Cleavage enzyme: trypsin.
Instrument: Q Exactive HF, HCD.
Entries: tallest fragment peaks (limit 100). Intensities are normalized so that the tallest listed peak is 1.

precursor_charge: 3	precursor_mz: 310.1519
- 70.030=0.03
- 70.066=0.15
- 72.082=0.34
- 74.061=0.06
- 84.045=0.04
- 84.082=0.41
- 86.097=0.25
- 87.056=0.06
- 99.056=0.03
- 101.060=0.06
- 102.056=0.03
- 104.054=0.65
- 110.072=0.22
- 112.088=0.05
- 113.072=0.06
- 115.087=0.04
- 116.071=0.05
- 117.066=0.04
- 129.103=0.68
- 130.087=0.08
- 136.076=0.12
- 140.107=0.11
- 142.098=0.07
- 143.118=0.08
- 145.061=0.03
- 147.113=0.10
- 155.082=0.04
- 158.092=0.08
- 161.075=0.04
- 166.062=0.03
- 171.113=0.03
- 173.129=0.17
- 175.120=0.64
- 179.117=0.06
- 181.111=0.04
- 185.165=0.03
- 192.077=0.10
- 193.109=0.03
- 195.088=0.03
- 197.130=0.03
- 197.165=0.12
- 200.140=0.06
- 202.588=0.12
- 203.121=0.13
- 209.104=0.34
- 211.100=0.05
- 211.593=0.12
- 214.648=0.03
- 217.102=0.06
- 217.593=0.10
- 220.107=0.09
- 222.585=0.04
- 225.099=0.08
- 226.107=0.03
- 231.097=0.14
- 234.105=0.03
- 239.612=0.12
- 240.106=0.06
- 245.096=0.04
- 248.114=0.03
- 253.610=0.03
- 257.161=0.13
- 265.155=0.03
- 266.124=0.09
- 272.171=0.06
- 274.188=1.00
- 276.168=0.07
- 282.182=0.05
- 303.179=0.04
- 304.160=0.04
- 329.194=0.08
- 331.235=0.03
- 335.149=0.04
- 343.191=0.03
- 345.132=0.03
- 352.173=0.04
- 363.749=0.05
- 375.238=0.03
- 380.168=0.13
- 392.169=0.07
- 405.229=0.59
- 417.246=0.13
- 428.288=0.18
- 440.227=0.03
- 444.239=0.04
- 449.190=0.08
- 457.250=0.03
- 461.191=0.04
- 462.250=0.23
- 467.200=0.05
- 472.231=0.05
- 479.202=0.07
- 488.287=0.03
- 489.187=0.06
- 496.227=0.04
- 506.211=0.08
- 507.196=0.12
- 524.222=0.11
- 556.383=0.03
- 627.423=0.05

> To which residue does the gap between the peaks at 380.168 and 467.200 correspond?
Observed difference: 87.032. Matching residue: serine (S). Residue mass: 87.032.

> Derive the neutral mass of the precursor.
With 1.00728 as the proton mass, (m/z − 1.00728) × 3 = 927.434 Da.

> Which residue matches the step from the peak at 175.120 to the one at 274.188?
Subtraction gives 99.068, which matches the residue mass of valine (V) (99.068).

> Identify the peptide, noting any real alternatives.
AHGNSGMVR
Confidence: very high, 99%
Lower-ranked matches: nothing close

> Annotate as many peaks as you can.
274.188  y2+
104.054  M immonium
175.120  y1+
405.229  y3+
72.082  V immonium
209.104  b2+
462.250  y4+
110.072  H immonium
380.168  b4+
257.161  y2-NH3+
203.121  y3++
507.196  b6-NH3+
524.222  b6+
266.124  b3+
506.211  b6-H2O+
158.092  y1-NH3+
449.190  b5-H2O+
225.099  b5-H2O++
87.056  N immonium
467.200  b5+
112.088  R-NH3 immonium
352.173  a4+
181.111  a2+
444.239  y4-H2O+
496.227  a6+
117.066  int SG-CO
248.114  b3-H2O+
145.061  int SG
234.105  b5++
195.088  int HG
253.610  b6-H2O++

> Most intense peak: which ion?
m/z 274.188 is y2+: the last 2 residues (VR), charge 1+.

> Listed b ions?
b2, b3, b4, b5 and b6.

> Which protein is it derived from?
Large ribosomal subunit protein eL33 (RPL35A, P18077), residues 77 to 85.

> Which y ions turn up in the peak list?
y1, y2, y3 and y4.